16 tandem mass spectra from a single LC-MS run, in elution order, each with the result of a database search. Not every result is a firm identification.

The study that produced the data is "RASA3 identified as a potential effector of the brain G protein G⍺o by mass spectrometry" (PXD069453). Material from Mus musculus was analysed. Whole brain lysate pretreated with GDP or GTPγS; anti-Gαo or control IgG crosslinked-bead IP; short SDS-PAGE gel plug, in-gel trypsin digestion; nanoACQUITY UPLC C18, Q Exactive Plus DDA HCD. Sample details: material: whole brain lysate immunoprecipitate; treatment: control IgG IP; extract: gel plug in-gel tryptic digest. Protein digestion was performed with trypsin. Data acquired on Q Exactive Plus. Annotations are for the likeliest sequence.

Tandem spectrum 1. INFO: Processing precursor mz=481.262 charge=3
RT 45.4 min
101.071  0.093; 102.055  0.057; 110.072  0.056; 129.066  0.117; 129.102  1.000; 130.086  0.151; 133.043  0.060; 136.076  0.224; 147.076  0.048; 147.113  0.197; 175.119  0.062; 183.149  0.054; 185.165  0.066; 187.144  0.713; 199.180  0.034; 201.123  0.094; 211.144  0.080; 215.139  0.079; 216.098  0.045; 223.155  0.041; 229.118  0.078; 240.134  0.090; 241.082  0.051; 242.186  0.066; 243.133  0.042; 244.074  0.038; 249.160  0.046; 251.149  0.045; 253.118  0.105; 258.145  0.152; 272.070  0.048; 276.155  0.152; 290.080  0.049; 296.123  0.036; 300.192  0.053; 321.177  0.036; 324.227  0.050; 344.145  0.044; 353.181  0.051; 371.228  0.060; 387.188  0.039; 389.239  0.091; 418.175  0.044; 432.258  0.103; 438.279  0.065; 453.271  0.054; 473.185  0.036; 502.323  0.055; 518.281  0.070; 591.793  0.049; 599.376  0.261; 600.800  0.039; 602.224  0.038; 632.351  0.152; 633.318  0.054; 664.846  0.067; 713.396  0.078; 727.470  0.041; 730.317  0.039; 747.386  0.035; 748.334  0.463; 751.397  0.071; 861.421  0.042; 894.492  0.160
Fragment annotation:
  129.102 y(1)-18
  187.144 y(3)(2+)
  147.113 y(1)
  130.086 y(1)-17
  101.071 imm Q
  242.186 b(2)
  371.228 b(3)
  102.055 imm E
  591.793 b(9)(2+)
  600.800 y(9)(2+)
Candidate: KLELQEFKILK + an iron(III) ion in place of three protons (+52.911 Da) (site open) (45%); or none of these (55%)
Neutral mass: 1440.764 Da

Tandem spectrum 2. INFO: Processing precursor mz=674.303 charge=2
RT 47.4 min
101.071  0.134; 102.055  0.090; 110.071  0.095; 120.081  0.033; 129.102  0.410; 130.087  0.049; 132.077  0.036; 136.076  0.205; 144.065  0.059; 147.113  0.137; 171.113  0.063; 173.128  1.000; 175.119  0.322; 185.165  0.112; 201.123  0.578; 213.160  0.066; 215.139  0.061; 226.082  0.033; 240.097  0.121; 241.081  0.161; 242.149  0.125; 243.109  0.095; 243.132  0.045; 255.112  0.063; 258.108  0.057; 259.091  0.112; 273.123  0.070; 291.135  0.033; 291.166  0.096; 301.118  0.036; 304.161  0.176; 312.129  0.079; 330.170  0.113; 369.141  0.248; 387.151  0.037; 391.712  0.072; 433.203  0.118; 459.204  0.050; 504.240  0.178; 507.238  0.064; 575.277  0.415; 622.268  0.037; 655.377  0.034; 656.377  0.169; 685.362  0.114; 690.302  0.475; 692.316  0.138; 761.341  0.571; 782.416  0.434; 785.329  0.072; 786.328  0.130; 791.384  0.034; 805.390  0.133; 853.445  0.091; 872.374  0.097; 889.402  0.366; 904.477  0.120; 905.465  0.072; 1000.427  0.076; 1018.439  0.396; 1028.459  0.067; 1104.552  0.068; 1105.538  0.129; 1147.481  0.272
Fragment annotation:
  173.128 a(2)
  201.123 b(2)
  761.341 y(7)
  690.302 y(6)
  575.277 y(5)
  1018.439 y(9)
  889.402 y(8)
  175.119 y(1)
  1147.481 y(10)
  369.141 int. Q[Deamidated]EQ-18
  504.240 y(4)
  304.161 y(2)
  241.081 int. Q[Deamidated]E-18
  101.071 imm Q
  240.097 int. EQ-18
  433.203 y(3)
  330.170 b(3)
  259.091 int. Q[Deamidated]E
  872.374 y(8)-17
  102.055 imm E
  1000.427 y(9)-18
  215.139 int. LQ[Deamidated]-28
  258.108 int. EQ
  459.204 b(4)
  243.132 int. LQ[Deamidated]
  387.151 int. Q[Deamidated]EQ
  622.268 y(11)-17(2+)
Candidate: SLQ[Deamidated]EQADAAEER (99%)
Formula: C53H86N16O25
Matched intensity: 62%
Backbone bonds with an ion: 10 of 11
Neutral mass: 1346.591 Da

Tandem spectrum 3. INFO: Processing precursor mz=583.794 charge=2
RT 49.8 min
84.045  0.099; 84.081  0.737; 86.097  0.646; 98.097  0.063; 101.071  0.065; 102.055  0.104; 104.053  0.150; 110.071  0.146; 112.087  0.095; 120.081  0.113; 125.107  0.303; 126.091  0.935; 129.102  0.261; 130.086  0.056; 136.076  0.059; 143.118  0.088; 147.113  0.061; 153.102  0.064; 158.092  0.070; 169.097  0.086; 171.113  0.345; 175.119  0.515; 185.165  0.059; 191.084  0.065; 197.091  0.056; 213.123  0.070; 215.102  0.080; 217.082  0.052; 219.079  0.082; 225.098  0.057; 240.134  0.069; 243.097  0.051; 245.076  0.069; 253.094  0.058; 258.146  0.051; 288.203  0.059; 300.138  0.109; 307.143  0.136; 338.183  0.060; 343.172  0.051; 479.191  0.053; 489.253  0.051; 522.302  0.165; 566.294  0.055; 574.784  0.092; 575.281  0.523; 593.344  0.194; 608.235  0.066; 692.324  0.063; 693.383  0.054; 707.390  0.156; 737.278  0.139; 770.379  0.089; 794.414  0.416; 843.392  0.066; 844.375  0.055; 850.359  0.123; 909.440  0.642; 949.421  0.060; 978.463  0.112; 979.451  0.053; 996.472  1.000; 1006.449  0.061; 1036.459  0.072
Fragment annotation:
  996.472 y(9)
  84.081 imm K-17
  86.097 imm L/I
  909.440 y(8)
  575.281 prec-17(2+)
  175.119 y(1)
  794.414 y(7)
  171.113 b(1)
  593.344 y(5)
  522.302 y(4)
  707.390 y(6)
  120.081 imm F
  978.463 y(9)-18
  112.087 imm R-17
  574.784 prec-18(2+)
  143.118 a(1)
  158.092 y(1)-17
  240.134 b(2)-18
  288.203 y(2)
  979.451 y(9)-17
  258.146 b(2)
Candidate: [Acetyl]-KSDSNASFLR (90%)
Formula: C49H79N15O18
Matched intensity: 58%
Backbone bonds with an ion: 8 of 9
Neutral mass: 1165.573 Da

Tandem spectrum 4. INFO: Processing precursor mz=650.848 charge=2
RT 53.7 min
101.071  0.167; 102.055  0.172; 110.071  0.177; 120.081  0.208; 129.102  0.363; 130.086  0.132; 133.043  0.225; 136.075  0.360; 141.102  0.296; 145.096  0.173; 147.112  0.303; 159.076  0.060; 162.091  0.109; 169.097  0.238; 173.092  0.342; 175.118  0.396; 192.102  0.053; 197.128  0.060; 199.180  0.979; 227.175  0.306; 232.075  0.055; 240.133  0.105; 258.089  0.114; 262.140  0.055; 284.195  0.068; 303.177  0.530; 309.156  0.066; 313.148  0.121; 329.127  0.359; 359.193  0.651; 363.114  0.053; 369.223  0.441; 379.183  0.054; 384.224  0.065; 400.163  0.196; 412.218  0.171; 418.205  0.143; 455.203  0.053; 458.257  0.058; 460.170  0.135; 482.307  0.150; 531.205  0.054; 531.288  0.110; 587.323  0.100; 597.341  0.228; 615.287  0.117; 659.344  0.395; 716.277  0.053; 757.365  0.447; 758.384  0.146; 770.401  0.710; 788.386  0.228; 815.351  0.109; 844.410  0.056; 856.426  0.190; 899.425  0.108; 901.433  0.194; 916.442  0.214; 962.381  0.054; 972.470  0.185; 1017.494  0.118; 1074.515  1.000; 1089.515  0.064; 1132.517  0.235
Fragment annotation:
  1074.515 y(9)
  199.180 a(2)
  770.401 b(7)
  303.177 y(2)
  175.118 y(1)
  659.344 y(5)
  227.175 b(2)
  788.386 y(6)
  916.442 y(7)
  102.055 imm E
  101.071 imm Q
  418.205 y(3)
  1017.494 y(8)
  531.288 y(4)
  899.425 y(7)-17
  284.195 b(3)
Candidate: IIGTQEQLN[Deamidated]QR (95%)
Formula: C54H93N17O20
Matched intensity: 41%
Backbone bonds with an ion: 9 of 10
Neutral mass: 1299.681 Da

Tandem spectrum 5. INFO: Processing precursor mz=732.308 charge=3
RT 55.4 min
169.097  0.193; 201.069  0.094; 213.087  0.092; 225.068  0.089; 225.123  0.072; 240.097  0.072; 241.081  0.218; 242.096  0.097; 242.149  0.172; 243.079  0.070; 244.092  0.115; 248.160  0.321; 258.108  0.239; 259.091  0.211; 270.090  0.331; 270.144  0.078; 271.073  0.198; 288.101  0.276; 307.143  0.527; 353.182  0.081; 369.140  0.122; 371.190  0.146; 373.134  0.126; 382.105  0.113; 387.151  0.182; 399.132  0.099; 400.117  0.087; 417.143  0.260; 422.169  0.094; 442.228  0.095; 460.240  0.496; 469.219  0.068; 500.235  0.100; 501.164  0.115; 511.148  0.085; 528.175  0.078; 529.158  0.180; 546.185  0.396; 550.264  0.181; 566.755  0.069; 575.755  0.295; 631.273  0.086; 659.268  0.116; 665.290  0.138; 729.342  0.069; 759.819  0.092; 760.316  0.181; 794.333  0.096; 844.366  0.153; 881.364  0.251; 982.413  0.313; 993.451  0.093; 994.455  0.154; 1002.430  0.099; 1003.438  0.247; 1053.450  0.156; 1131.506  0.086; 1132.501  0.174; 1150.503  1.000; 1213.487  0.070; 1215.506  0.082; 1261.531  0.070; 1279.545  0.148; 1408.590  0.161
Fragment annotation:
  1150.503 y(10)
  307.143 y(2)
  546.185 b(4)
  270.090 b(2)-18
  982.413 y(8)
  575.755 y(10)(2+)
  288.101 b(2)
  417.143 b(3)
  881.364 y(7)
  258.108 int. QE
  241.081 int. EE-18
  259.091 int. EE
  271.073 b(2)-17
  169.097 int. PA
  387.151 int. QEE
  550.264 y(4)
  760.316 y(13)-17(2+)
  529.158 b(4)-17
  1132.501 y(10)-18
  242.149 int. IQ
  1408.590 y(12)
  1053.450 y(9)
  1279.545 y(11)
  371.190 int. EIQ
  665.290 y(5)
  373.134 int. NEE
  369.140 int. QEE-18
  659.268 b(5)
  244.092 int. NE
  500.235 int. EEIQ
  399.132 b(3)-18
  1002.430 y(17)-18(2+)
  794.333 y(6)
  422.169 y(3)
  759.819 y(13)-18(2+)
  400.117 b(3)-17
  631.273 y(11)-18(2+)
  353.182 int. EIQ-18
  528.175 b(4)-18
  270.144 int. PAT
  240.097 int. QE-18
  1261.531 y(11)-18
  566.755 y(10)-18(2+)
Candidate: [Delta:H(2)C(2)]-M[Oxidation]NEEIQEEPATSEDKDC[Carbamidomethyl]K (80%); or none of these (20%)
Neutral mass: 2193.902 Da

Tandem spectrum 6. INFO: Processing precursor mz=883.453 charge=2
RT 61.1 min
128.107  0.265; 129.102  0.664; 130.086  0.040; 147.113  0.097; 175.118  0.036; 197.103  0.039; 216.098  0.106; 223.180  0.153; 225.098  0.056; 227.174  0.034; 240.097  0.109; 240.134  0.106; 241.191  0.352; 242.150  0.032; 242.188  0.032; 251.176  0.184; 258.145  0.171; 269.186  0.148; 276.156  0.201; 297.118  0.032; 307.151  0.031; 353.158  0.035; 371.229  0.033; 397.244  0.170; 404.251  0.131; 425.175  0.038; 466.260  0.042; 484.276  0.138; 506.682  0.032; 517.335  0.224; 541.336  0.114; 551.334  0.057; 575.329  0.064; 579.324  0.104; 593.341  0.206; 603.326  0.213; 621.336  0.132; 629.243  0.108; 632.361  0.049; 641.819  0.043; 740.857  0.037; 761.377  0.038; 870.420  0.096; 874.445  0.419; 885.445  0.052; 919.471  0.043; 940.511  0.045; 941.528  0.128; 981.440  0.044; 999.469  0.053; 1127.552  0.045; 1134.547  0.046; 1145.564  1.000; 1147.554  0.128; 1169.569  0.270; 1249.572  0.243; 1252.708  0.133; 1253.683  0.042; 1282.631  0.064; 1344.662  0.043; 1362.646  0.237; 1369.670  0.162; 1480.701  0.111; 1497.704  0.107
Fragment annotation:
  1145.564 y(10)
  129.102 y(1)-18
  874.445 prec-18(2+)
  241.191 a(2)
  128.107 a(1)
  1249.572 b(11)
  1362.646 b(12)
  517.335 y(4)
  603.326 b(5)-18
  593.341 a(5)
  276.156 y(2)
  251.176 b(2)-18
  258.145 y(2)-18
  397.244 b(3)
  1369.670 y(12)
  269.186 b(2)
  484.276 b(4)
  621.336 b(5)
  404.251 y(3)
  1480.701 y(13)-17
  629.243 int. PESAED
  1497.704 y(13)
  216.098 int. QS
  147.113 y(1)
  1282.631 y(11)
  225.098 int. SH
  632.361 y(5)
  1134.547 b(10)
  1127.552 y(10)-18
  641.819 y(11)(2+)
  919.471 y(8)
  466.260 b(4)-18
  130.086 y(1)-17
  197.103 int. SH-28
  740.857 y(13)-17(2+)
  353.158 int. QSH
  371.229 int. LKE
  242.150 int. IQ
  242.188 int. LK
Candidate: [Acetyl]-LIQSHPESAEDLKEK (85%); or none of these (15%)
Formula: C76H124N20O28
Matched intensity: 76%
Backbone bonds with an ion: 10 of 14
Neutral mass: 1764.891 Da

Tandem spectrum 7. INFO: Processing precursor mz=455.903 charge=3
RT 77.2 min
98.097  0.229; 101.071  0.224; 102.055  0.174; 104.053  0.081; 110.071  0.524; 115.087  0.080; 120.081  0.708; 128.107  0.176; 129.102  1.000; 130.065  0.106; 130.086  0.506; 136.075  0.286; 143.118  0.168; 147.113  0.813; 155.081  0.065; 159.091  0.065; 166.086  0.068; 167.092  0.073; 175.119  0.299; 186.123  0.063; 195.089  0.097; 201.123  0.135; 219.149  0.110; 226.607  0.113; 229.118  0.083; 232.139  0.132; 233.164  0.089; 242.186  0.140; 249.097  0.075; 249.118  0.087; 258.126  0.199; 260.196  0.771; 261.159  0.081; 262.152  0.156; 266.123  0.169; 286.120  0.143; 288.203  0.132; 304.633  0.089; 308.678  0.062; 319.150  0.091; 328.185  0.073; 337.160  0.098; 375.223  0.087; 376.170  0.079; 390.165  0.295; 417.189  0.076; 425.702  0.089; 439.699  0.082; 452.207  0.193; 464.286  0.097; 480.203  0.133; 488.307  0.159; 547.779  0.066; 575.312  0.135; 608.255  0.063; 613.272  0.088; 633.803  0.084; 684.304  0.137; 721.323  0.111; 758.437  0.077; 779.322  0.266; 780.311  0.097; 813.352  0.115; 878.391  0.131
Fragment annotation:
  129.102 y(1)-18
  147.113 y(1)
  260.196 y(2)
  110.071 imm H
  130.086 y(1)-17
  390.165 b(7)(2+)
  779.322 b(7)
  98.097 a(1)
  101.071 imm Q
  258.126 a(2)
  452.207 a(4)
  488.307 y(4)
  286.120 b(2)
  242.186 y(2)-18
  480.203 b(4)
  878.391 b(8)
  304.633 b(5)(2+)
  375.223 y(3)
  439.699 b(8)(2+)
  758.437 y(7)
  328.185 int. VLD
  608.255 b(5)
Candidate: [Delta:H(2)C(2)]-VC[Carbamidomethyl]GHQGNVLDIK (85%); or none of these (15%)
Matched intensity: 54%
Backbone bonds with an ion: 8 of 11
Neutral mass: 1364.687 Da

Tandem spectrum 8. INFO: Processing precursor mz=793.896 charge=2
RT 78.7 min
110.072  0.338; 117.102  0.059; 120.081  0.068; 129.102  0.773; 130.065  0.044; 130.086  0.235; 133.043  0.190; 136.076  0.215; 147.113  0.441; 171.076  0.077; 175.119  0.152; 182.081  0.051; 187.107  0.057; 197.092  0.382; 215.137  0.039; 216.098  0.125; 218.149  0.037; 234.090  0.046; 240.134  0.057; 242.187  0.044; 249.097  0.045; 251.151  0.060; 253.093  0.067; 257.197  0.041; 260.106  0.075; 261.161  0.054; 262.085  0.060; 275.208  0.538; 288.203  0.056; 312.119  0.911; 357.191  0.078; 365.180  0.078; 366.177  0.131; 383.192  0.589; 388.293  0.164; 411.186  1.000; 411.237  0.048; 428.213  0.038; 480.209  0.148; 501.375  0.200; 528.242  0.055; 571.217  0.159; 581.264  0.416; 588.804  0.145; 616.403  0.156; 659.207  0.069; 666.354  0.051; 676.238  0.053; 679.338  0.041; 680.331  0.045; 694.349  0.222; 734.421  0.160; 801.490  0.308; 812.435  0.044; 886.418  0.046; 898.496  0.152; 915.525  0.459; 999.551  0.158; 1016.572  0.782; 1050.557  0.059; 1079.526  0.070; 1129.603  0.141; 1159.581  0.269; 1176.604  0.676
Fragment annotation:
  411.186 b(4)
  312.119 b(3)
  1016.572 y(9)
  129.102 y(1)-18
  1176.604 y(10)
  383.192 a(4)
  275.208 y(2)
  915.525 y(8)
  147.113 y(1)
  197.092 b(2)
  1159.581 y(10)-17
  130.086 y(1)-17
  501.375 y(4)
  133.043 imm C(cam)
  388.293 y(3)
  571.217 b(5)
  999.551 y(9)-17
  616.403 y(5)
  898.496 y(8)-17
  588.804 y(10)(2+)
  216.098 int. TN
  260.106 int. VC[Carbamidomethyl]
  262.085 int. C[Carbamidomethyl]T
  234.090 int. C[Carbamidomethyl]T-28
  242.187 int. IK
  257.197 y(2)-18
Candidate: VN[Ammonia-loss]DVC[Carbamidomethyl]TNGQDLIKK (75%); or none of these (25%)
Neutral mass: 1585.777 Da

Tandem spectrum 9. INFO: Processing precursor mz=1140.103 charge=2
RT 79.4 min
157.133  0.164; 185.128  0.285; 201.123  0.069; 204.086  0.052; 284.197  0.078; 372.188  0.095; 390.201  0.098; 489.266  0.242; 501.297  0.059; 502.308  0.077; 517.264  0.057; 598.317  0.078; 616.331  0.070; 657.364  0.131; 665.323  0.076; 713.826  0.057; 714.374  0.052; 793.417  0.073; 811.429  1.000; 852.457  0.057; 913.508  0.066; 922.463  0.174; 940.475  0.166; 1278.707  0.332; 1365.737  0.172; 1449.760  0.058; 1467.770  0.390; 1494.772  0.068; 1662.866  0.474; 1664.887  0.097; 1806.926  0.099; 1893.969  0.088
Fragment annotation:
  811.429 y(8)
  1662.866 y(16)
  1467.770 b(15)
  1278.707 y(12)
  185.128 b(2)
  489.266 y(4)
  922.463 y(9)-18
  1365.737 y(13)
  940.475 y(9)
  157.133 a(2)
  1806.926 y(18)
  390.201 y(3)
  372.188 y(3)-18
  1893.969 y(19)
  284.197 b(3)
  598.317 b(7)-18
  793.417 y(8)-18
  616.331 b(7)
  201.123 int. VT
  1494.772 y(14)
  1449.760 b(15)-18
  714.374 y(7)
Candidate: ALVTSGSPAESPLKEPGPAVQDK isolated at M+1 (99%)
Formula: C99H164N26O35
Matched intensity: 86%
Backbone bonds with an ion: 13 of 22
Neutral mass: 2278.191 Da (M+1 peak)

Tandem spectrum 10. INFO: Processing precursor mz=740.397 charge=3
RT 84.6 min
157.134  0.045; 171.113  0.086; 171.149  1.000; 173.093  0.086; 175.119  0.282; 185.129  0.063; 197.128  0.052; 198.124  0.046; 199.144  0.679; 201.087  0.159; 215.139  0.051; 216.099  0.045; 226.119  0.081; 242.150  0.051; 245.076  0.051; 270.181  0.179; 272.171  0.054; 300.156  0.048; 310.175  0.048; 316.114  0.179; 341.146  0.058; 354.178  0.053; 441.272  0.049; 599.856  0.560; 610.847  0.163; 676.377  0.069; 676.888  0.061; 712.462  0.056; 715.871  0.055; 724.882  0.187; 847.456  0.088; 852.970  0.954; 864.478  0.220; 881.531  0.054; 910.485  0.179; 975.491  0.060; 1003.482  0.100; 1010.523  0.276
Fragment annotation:
  171.149 a(2)
  852.970 y(15)(2+)
  199.144 b(2)
  175.119 y(1)
  1010.523 y(18)(2+)
  864.478 y(7)
  270.181 b(3)
  316.114 int. AED
  910.485 y(16)(2+)
  201.087 int. AE
  847.456 y(7)-17
  171.113 int. VA
  173.093 int. AE-28
  226.119 int. PQ
  676.377 y(12)(2+)
  341.146 int. DPQ
  272.171 y(2)
  354.178 int. PQQ
  197.128 int. VP
  245.076 int. ED
  242.150 int. AVA
  300.156 int. VAE
  198.124 int. PQ-28
Candidate: VVAEDPQQFAVAVPHTTRPR isolated at M+1 (90%)
Formula: C98H156N30O29
Matched intensity: 76%
Backbone bonds with an ion: 8 of 19
Neutral mass: 2218.169 Da (M+1 peak)

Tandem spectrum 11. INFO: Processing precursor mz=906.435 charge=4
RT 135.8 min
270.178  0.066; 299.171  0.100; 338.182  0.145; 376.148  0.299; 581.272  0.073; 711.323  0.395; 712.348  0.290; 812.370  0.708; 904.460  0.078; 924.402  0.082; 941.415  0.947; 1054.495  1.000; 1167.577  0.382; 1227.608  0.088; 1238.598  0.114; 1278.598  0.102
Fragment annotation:
  1054.495 y(8)
  941.415 y(7)
  812.370 y(6)
  711.323 y(5)
  1167.577 y(9)
  712.348 int. PKEDEL
  338.182 y(2)
  1278.598 b(13)
Candidate: LLGGQTSYQSAGDPKEDELYETAIIETNC[Carbamidomethyl]VYR isolated at M+2 (90%)
Formula: C156H242N40O57S
Matched intensity: 82%
Backbone bonds with an ion: 7 of 31
Neutral mass: 3621.711 Da (M+2 peak)

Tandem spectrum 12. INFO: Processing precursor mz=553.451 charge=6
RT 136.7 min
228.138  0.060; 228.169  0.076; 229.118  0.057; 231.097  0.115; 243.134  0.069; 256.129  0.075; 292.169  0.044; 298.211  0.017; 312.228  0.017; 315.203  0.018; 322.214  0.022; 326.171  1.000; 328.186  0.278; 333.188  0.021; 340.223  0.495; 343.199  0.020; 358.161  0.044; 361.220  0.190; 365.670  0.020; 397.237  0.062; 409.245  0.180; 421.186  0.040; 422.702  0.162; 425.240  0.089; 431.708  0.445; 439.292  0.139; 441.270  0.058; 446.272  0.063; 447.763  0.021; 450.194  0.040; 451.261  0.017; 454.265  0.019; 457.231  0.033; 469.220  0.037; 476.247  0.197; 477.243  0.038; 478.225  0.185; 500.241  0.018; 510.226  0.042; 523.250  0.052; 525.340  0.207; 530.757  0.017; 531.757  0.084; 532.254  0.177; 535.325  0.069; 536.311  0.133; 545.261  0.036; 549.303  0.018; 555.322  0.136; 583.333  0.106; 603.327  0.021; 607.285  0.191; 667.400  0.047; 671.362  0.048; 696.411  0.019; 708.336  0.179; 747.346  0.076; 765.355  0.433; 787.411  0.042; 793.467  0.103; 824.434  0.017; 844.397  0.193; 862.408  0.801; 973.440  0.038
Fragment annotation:
  326.171 b(3)-18
  231.097 b(2)
  583.333 y(5)
  793.467 y(7)
  425.240 b(4)-18
  446.272 y(4)
  397.237 y(7)(2+)
  292.169 y(5)(2+)
  421.186 int. AHPD
  333.188 y(3)
  447.763 y(8)(2+)
  696.411 y(6)
Candidate: TEIVQLLLQHM[Oxidation]AHPDAATTN[Deamidated]GYTPLHISAR (80%); or none of these (20%)
Neutral mass: 3314.662 Da

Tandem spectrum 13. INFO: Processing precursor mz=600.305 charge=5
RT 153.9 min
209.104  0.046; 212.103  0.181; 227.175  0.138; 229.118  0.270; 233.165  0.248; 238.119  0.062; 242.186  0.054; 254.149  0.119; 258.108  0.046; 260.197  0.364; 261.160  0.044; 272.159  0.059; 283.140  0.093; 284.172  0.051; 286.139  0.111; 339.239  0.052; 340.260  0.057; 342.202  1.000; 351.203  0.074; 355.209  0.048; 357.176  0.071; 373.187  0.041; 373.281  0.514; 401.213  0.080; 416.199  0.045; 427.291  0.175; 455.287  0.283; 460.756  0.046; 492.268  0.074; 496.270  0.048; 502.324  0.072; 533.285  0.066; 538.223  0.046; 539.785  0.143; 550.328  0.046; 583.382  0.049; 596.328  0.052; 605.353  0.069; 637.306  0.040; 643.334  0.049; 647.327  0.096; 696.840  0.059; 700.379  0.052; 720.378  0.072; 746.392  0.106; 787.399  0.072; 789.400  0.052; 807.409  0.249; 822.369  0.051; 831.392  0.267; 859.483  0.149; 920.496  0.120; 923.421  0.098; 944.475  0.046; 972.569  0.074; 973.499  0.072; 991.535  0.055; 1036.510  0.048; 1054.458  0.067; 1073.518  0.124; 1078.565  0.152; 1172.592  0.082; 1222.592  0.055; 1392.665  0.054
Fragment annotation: none
Candidate: not identified
Neutral mass: 2996.489 Da

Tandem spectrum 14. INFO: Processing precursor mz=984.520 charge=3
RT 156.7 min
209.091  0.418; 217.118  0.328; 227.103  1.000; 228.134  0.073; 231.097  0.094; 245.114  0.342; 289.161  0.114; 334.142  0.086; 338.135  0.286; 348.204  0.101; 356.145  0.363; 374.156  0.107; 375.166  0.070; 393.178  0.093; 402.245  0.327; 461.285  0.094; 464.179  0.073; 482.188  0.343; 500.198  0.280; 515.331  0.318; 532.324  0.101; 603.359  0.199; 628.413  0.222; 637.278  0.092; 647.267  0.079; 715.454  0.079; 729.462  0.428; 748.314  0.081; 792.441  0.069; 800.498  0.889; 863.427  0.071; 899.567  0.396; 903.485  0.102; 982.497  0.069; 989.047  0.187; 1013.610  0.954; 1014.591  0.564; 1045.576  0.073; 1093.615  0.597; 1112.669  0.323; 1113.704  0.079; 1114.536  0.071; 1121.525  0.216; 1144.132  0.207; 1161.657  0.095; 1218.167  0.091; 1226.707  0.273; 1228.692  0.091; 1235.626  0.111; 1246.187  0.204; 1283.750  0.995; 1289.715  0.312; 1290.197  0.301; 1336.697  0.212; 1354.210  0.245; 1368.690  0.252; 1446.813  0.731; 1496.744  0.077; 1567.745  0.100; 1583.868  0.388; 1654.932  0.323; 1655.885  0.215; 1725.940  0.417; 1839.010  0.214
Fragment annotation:
  227.103 b(2)-18
  1283.750 y(12)
  1013.610 y(9)
  800.498 y(7)
  1446.813 y(13)
  1093.615 y(20)(2+)
  729.462 y(6)
  1725.940 y(16)
  899.567 y(8)
  1583.868 y(14)
  356.145 b(3)-18
  245.114 b(2)
  217.118 a(2)
  402.245 y(3)
  1654.932 y(15)
  1112.669 y(10)
  515.331 y(4)
  1289.715 y(24)(2+)
  500.198 b(5)-18
  1226.707 y(11)
  1368.690 b(13)
  1354.210 y(25)(2+)
  628.413 y(5)
  1839.010 y(17)
  1144.132 y(21)(2+)
  1246.187 y(23)(2+)
  603.359 int. PLHIAA
  289.161 y(2)
  374.156 b(3)
  532.324 int. PLHIA
  348.204 int. PLH
  231.097 int. TE
  461.285 int. PLHI
  393.178 int. SGFT
  748.314 b(7)-18
  647.267 b(6)-18
  228.134 int. LN
  863.427 b(16)(2+)
  792.441 y(14)(2+)
Candidate: [Acetyl]-TTESGFTPLHIAAHYGNVNVATLLLNR (90%)
Formula: C132H207N37O40
Matched intensity: 75%
Backbone bonds with an ion: 21 of 26
Neutral mass: 2950.538 Da

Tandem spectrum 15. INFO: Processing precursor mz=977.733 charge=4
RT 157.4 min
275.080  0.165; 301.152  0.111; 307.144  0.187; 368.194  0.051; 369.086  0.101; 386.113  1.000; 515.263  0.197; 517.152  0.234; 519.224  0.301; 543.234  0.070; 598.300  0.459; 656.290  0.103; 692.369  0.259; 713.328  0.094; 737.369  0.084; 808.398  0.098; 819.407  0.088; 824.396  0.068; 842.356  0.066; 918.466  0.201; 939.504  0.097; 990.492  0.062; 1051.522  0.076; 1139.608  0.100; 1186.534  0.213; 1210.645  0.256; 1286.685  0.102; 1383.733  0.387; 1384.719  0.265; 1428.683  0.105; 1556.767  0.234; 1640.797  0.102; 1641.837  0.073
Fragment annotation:
  1383.733 y(12)
  692.369 y(12)(2+)
  918.466 y(7)
  515.263 b(5)
  1640.797 y(14)
  1286.685 y(11)
  819.407 y(6)
  824.396 b(8)
  368.194 int. PAAQ
Candidate: FPAAQPPDPNQPAKIETDYWPC[Carbamidomethyl]PPSLAVVETEWR isolated at M+1 (55%); or none of these (45%)
Neutral mass: 3906.903 Da (M+1 peak)

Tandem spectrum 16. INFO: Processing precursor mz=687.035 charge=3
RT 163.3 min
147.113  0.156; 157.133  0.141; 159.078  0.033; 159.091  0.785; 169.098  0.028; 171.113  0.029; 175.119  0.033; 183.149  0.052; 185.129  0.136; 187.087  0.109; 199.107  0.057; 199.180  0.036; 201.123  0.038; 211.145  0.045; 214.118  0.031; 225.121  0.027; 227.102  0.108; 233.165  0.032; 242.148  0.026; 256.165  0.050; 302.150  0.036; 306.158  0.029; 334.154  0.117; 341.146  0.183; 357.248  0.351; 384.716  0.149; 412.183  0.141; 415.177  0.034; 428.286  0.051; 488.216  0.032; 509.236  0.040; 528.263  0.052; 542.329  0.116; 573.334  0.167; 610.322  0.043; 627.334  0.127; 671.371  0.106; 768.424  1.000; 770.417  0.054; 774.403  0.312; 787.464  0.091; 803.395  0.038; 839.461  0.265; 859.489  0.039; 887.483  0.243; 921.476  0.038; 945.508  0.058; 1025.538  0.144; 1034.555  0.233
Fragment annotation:
  768.424 y(7)
  159.091 imm W
  357.248 y(3)
  774.403 b(6)
  839.461 y(8)
  887.483 b(7)
  1034.555 b(8)
  341.146 int. PEN
  147.113 y(1)
  384.716 y(7)(2+)
  1025.538 y(9)
  412.183 int. APEN
  627.334 b(5)
  334.154 int. FW
  542.329 y(5)
  227.102 int. PE
  671.371 y(6)
  199.107 int. PE-28
  183.149 int. PL-28
  528.263 b(4)
  428.286 y(4)
  211.145 int. PL
  509.236 int. PENAP
  859.489 a(7)
  415.177 b(3)
  306.158 int. FW-28
  171.113 b(1)
  169.098 int. AP
Candidate: [Acetyl]-KEDLVFIFWAPENAPLK (90%)
Formula: C100H147N21O26
Matched intensity: 80%
Backbone bonds with an ion: 14 of 16
Neutral mass: 2058.083 Da